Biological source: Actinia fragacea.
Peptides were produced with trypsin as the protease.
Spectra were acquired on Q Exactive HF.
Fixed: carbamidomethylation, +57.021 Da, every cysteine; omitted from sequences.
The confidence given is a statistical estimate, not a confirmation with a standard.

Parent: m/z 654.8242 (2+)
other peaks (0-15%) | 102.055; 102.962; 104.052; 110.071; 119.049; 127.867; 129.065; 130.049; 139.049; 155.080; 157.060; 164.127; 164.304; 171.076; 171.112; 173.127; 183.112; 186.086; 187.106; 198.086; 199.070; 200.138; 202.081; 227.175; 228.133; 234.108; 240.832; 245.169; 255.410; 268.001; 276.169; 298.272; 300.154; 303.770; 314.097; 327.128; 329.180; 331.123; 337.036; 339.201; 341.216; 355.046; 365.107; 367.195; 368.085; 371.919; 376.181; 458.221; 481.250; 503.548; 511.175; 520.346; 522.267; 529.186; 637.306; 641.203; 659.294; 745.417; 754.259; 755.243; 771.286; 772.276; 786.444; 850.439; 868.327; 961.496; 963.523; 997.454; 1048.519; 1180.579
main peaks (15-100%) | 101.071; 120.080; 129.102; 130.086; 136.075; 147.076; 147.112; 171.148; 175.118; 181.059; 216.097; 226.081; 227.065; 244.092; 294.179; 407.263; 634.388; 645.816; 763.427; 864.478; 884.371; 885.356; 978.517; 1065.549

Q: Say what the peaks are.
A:
- 147.112: y(1) +K
- 294.179: y(2) +F
- 407.263: y(3) +I
- 520.346: y(4) +L
- 634.388: y(5) +N
- 763.427: y(6) +E
- 864.478: y(7) +T
- 978.517: y(8) +N
- 1065.549: y(9) +S
- 1180.579: y(10) +D
- 244.092: b(2) +QD
- 331.123: b(3) +S
- 129.102: y(1)-H2O
- 130.086: y(1)-NH3
- 276.169: y(2)-H2O
- 745.417: y(6)-H2O
- 961.496: y(8)-NH3
- 481.250: y(8)-NH3(2+)
- 1048.519: y(9)-NH3
- 226.081: b(2)-H2O
- 227.065: b(2)-NH3
- 314.097: b(3)-NH3
- 529.186: b(5)-NH3
- 771.286: b(7)-H2O
- 772.276: b(7)-NH3
- 884.371: b(8)-H2O
- 885.356: b(8)-NH3
- 997.454: b(9)-H2O
- 101.071: a(1)
- 216.097: a(2)
- 645.816: prec-H2O(2+)
- 200.138: int NL-CO
- 202.081: int SN
- 227.175: int LI
- 228.133: int NL
- 341.216: int NLI
- 102.055: immonium E
- 120.080: immonium F

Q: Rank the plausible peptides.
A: {"QDSNTENLIFK": 0.99}
Apparently also in the isolation window: ESQLSQISM[Oxidation]LR (2+), giving y(1) 175.118, b(4) 458.221, y(4) 522.267, y(7) 850.439, y(8) 963.523